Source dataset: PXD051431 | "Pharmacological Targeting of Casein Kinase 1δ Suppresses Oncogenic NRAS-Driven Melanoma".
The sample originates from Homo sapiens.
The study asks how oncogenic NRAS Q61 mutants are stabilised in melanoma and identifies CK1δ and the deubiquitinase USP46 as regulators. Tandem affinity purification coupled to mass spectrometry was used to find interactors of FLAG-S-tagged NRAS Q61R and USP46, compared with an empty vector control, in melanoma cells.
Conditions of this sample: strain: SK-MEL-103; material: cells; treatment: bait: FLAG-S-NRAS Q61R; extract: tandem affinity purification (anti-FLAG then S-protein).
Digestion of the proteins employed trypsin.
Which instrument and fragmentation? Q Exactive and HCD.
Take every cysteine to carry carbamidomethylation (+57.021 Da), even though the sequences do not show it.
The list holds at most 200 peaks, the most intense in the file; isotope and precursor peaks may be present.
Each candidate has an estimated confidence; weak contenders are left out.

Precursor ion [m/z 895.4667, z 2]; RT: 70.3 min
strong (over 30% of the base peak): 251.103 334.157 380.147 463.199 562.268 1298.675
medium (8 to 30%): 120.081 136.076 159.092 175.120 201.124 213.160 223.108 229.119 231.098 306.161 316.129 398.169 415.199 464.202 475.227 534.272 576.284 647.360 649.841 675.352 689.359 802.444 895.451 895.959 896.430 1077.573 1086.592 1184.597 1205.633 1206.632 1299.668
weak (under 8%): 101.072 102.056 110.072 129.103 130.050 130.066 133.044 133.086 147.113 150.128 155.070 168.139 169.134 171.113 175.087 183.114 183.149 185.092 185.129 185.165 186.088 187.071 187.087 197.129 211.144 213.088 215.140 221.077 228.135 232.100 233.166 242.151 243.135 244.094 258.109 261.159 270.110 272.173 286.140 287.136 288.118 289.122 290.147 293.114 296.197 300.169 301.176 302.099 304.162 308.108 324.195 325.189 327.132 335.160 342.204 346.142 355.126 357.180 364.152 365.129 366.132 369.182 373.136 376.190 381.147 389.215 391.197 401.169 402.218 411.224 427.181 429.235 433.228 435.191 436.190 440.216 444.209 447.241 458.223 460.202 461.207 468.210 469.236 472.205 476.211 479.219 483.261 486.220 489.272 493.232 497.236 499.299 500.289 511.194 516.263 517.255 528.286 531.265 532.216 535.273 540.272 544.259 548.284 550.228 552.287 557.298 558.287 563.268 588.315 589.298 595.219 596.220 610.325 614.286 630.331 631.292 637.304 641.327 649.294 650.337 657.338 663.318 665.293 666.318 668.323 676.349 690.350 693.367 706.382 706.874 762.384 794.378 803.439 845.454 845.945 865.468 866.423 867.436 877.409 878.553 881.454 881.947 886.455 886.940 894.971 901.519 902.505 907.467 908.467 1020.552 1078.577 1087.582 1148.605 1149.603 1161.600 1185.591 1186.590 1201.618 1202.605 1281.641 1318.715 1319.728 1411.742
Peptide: VEGDALGAGLLQNYVDR
P(correct): 90%
Runners-up: none found
Modifications: none | Elemental formula: C77H124N22O27 | Share of listed intensity explained: 14% | Bond coverage: 14 of 16 | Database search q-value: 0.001 | Organism: Homo sapiens | Stretches of unproven order: V1-E2, N13-Y14
Marked peaks: 1205.633 [y11] | 534.272 [y4-H2O] | 229.119 [b2] | 175.120 [y1] | 136.076 [immonium Y] | 1077.573 [y9] | 201.124 [a2] | 1206.632 [y11 isotope] | 907.467 [y7] | 794.378 [y6] | 1148.605 [y10] | 1318.715 [y12] | 102.056 [immonium E] | 101.072 [immonium Q] | 1078.577 [y9 isotope] | 666.318 [y5] | 649.294 [y5-NH3] | 401.169 [b4] | 1020.552 [y8] | 472.205 [b5] | 290.147 [y2] | 908.467 [y7 isotope] | 286.140 [b3] | 1319.728 [y12 isotope] | 1149.603 [y10 isotope] | 886.455 [precursor-H2O++] | 444.209 [a5] | 389.215 [y3] | 886.940 [precursor-NH3++] | 535.273 [y4-H2O isotope]